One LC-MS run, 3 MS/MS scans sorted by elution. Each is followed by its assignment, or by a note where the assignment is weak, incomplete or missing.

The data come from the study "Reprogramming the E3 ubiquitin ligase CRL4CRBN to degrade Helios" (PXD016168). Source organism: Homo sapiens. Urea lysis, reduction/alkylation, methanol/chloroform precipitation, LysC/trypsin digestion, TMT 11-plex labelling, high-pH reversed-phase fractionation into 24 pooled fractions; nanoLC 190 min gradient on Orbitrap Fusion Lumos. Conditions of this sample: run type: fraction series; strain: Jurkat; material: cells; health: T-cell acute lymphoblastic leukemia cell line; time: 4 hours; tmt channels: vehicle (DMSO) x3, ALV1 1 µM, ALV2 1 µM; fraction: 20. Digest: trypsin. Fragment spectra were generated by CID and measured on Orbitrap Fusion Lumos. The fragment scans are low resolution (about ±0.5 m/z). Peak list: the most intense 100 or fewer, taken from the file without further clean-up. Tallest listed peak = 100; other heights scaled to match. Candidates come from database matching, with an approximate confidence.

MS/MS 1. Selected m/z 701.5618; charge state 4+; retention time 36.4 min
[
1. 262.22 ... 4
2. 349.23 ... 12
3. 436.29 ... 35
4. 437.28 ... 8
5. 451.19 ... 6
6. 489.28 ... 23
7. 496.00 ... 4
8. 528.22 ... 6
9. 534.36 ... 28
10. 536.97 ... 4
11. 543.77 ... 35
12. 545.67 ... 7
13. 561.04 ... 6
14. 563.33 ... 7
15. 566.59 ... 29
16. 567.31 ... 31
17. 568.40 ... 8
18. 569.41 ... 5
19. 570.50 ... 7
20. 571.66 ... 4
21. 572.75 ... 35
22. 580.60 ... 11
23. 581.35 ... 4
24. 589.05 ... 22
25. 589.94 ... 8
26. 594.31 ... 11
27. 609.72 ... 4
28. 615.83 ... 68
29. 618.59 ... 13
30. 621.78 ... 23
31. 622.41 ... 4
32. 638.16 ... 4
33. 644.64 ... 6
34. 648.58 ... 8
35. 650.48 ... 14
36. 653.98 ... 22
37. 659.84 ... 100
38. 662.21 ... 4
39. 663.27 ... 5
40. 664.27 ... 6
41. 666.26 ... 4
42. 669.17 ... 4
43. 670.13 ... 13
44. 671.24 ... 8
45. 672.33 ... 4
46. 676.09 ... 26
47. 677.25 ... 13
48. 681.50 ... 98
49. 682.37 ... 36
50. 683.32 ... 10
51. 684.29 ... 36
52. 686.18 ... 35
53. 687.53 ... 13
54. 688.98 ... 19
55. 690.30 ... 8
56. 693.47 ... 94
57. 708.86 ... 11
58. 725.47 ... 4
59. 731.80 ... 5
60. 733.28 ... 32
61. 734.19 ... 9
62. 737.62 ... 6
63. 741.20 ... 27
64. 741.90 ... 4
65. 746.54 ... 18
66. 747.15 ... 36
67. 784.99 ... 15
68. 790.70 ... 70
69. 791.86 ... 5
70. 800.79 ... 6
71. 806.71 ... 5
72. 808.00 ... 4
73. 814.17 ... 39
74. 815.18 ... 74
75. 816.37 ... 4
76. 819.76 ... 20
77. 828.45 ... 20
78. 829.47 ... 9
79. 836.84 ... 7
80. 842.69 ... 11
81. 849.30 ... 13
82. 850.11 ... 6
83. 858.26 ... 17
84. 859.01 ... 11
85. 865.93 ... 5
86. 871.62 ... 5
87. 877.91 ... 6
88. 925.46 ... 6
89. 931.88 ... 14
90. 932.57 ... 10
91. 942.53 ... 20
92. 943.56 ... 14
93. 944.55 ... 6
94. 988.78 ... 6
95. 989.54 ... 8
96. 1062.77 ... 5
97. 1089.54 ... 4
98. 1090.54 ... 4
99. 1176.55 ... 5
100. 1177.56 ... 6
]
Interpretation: [TMT6plex]-GPPSR[Methyl]GGHMDDGGYSM[Oxidation]NFNMSSSR (likely, 80%)
Precursor neutral mass: 2802.218 Da
Peak identities:
  262.22 y2+
  349.23 y3+
  436.29 y4+
  437.28 y4+ isotope
  489.28 b13+++
  567.31 y5+
  572.75 b15+++
  589.05 y10++
  618.59 b10++
  676.09 b11++
  681.50 y6+
  682.37 y6+ isotope
  733.28 b13++
  784.99 y14++
  828.45 y7+
  829.47 y7+ isotope
  842.69 y15++
  858.26 b15++
  925.46 y8-NH3+
  931.88 b16++
  942.53 y8+
  943.56 y8+ isotope
  989.54 b8+
  1089.54 y9+
  1176.55 y10+

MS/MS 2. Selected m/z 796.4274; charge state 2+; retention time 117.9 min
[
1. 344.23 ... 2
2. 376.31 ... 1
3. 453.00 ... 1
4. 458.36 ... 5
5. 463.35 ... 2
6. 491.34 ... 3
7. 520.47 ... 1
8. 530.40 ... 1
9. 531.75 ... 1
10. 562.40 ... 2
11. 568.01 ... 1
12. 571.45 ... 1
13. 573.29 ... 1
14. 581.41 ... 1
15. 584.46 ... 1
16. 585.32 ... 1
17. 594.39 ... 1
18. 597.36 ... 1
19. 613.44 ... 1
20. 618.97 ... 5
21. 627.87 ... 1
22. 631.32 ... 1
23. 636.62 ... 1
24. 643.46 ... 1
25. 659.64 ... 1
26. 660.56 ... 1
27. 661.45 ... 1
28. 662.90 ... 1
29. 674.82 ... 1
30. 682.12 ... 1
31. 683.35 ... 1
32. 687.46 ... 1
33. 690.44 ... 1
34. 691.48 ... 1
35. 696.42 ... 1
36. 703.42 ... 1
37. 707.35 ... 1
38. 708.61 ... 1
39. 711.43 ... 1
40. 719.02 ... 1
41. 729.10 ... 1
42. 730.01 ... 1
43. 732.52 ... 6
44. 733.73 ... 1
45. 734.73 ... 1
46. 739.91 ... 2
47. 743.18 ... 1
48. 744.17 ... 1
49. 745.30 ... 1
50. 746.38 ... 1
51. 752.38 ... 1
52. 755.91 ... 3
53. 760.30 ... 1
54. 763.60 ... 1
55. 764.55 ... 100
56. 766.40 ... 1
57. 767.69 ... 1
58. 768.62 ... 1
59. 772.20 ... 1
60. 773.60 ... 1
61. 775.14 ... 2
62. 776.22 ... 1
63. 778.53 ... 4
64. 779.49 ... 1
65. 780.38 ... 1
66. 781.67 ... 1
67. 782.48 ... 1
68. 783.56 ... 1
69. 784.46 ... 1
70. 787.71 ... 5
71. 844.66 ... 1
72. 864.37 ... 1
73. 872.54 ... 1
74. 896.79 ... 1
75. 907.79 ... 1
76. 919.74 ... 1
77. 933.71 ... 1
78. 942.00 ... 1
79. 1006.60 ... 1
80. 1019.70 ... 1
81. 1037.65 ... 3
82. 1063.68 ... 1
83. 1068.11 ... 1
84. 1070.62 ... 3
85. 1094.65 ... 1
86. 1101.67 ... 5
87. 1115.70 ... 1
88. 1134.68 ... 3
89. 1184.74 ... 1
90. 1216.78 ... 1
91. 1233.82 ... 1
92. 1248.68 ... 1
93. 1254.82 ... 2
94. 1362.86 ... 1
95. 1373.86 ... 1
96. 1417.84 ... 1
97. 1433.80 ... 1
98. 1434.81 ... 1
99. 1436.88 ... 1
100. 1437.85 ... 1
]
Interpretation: [TMT6plex]-NFPANVM[Oxidation]DVIAR (likely, 70%)
Precursor neutral mass: 1590.840 Da
Peak identities:
  458.36 y4+
  491.34 b2+
  787.71 parent-H2O++
  1101.67 y10+
  1134.68 b8+

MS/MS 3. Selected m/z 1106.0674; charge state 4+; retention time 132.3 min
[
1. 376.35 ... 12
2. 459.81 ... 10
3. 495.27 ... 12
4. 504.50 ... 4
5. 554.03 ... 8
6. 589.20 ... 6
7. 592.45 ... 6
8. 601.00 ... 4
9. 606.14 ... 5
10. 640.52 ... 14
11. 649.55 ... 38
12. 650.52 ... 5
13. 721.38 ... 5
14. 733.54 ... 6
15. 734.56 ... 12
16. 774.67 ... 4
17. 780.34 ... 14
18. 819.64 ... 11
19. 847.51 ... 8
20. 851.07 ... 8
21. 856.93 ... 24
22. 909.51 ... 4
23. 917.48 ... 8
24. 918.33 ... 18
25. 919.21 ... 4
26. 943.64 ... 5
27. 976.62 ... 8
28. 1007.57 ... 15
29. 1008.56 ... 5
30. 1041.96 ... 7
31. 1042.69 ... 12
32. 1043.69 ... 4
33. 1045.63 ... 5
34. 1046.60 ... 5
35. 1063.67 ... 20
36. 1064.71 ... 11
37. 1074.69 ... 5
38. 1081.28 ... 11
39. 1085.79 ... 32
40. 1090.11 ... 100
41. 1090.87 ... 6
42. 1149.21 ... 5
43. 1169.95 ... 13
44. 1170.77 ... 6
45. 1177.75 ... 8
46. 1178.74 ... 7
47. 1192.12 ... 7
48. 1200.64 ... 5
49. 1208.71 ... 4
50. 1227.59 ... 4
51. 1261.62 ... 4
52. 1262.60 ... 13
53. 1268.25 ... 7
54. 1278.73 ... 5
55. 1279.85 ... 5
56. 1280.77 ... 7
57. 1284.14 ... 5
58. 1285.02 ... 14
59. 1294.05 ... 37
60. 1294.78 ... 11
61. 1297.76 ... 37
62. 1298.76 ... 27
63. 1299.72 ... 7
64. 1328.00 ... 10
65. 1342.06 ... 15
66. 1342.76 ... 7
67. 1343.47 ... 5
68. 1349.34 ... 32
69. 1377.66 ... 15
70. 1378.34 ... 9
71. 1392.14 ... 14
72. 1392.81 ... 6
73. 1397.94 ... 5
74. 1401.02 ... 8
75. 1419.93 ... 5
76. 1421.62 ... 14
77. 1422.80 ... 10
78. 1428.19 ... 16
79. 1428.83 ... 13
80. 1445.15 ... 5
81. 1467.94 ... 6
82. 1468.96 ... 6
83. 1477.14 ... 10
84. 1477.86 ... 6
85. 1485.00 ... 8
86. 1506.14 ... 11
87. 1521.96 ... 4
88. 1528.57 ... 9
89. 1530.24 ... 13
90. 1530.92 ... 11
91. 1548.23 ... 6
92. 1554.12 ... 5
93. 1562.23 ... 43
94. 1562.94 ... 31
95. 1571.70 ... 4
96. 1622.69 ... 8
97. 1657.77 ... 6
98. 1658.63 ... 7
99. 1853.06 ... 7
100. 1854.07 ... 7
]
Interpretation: [TMT6plex]-TGGM[Oxidation]EGGTAVATSSLTADN[Deamidated]DFK[TMT6plex]PVGIGLPHSENNQDK[TMT6plex] at M+1 (very likely, 85%)
Modified residues: a TMT 6/10/11-plex tag on the N-terminus, oxidation on M4, deamidation on N19, a TMT 6/10/11-plex tag on K22 and a TMT 6/10/11-plex tag on K37; Organism: Homo sapiens; Precursor neutral mass: 4420.240 Da (M+1 peak); Order not fixed by the main ion series: T1-M4, G6-A9, A17-D18, N19-D20, F21-K22, P23-V24, G25-I26, N34-D36
Peak identities:
  376.35 y1+
  554.03 b10++
  592.45 b4+
  601.00 y8++
  649.55 y9++
  721.38 b5+
  733.54 y4+
  734.56 y11++
  819.64 y13++
  847.51 y5+
  856.93 y19+++
  976.62 y6+
  1007.57 b9+
  1008.56 b9+ isotope
  1045.63 y7-H2O+
  1046.60 y7-NH3+
  1063.67 y7+
  1064.71 y7+ isotope
  1169.95 y17++
  1177.75 b11+
  1178.74 b11+ isotope
  1200.64 y8+
  1278.73 b12+
  1280.77 y9-NH3+
  1285.02 y19++
  1294.05 b22++
  1297.76 y9+
  1298.76 y9+ isotope
  1349.34 b36+++
  1377.66 y21++
  1392.14 b24++
  1428.19 y22++
  1467.94 y11+
  1468.96 y11+ isotope
  1485.00 y23++
  1506.14 b27++
  1528.57 y24++
  1562.23 b28++
  1622.69 y26++
  1853.06 b18+
  1854.07 b18+ isotope